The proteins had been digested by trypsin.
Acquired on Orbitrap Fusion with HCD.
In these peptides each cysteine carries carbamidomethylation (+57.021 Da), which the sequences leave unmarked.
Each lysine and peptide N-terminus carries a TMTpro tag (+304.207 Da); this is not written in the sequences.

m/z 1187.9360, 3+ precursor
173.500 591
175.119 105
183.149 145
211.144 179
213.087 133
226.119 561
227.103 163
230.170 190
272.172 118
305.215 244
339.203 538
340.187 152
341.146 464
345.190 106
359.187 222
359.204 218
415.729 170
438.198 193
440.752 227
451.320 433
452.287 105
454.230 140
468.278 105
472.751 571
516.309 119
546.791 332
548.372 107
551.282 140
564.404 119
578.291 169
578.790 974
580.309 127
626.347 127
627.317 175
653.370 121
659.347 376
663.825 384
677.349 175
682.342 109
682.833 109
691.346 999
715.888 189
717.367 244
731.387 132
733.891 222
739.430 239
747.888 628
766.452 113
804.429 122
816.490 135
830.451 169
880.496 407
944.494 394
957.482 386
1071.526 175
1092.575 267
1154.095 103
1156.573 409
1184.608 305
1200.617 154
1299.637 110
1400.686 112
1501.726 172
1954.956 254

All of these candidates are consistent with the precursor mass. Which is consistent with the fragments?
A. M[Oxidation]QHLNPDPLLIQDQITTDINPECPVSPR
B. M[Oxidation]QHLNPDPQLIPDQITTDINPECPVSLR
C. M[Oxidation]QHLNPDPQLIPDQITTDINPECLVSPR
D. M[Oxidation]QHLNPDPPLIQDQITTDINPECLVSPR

Choice C, M[Oxidation]QHLNPDPQLIPDQITTDINPECLVSPR.

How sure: 99%
Peak labels: 175.119 y1, 272.172 y2, 359.204 y3, 731.387 y6, 957.482 y8, 1071.526 y9, 1184.608 y10, 1299.637 y11, 1400.686 y12, 1501.726 y13, 1954.956 y17, 580.309 b2, 717.367 b3, 359.187 b3++, 830.451 b4, 415.729 b4++, 944.494 b5, 472.751 b5++, 1156.573 b7, 578.790 b7++, 627.317 b8++, 691.346 b9++, 747.888 b10++, 804.429 b11++, 516.309 b2-CH4SO, 653.370 b3-CH4SO, 766.452 b4-CH4SO, 880.496 b5-CH4SO, 1092.575 b7-CH4SO, 682.342 b9-H2O++, 682.833 b9-NH3++, 183.149 int IP-CO, 211.144 int IP, 213.087 int PD, 226.119 int PQ, 227.103 int PE, 339.203 int PQL, 341.146 int DPQ, 438.198 int PDPQ, 452.287 int PQLI, 454.230 int DPQL, 551.282 int PDPQL, 305.215 whole tag